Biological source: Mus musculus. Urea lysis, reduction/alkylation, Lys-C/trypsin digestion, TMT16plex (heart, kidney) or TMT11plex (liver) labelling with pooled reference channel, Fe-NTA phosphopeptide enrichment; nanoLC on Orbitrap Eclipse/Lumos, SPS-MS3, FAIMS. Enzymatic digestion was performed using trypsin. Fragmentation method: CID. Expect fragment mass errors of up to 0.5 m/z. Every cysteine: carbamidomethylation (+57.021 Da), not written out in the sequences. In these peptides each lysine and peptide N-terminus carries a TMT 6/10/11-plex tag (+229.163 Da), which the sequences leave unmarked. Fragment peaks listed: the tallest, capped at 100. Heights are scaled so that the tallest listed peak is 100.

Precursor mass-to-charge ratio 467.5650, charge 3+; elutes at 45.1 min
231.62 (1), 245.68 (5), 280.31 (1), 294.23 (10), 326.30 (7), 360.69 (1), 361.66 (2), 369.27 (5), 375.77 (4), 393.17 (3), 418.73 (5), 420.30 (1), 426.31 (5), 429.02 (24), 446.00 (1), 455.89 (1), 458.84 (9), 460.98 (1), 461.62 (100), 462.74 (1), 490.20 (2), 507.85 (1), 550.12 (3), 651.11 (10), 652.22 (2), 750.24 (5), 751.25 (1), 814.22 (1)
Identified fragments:
  245.68 b2^2
  294.23 b3^2
  326.30 y5^2
  369.27 y3
  375.77 b4^2
  393.17 b1
  426.31 b5^2
  461.62 prec-H2O^3
  490.20 b2
  550.12 y4
  651.11 y5
  652.22 y5+i
  750.24 b4
  751.25 b4+i
  814.22 y6
Assignment: YPPYTT[Phospho]PPR
Conf.: 0.98
Chemical formula: C60[13C]4H95N13[15N]O19P
Share of listed intensity explained: 76%
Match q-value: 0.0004
From protein: Kinesin-like protein KIF1C (Kif1c, O35071)
Protein's organism: Mus musculus
Measured neutral mass: 1399.673 Da
Stretches of unproven order: P7-R9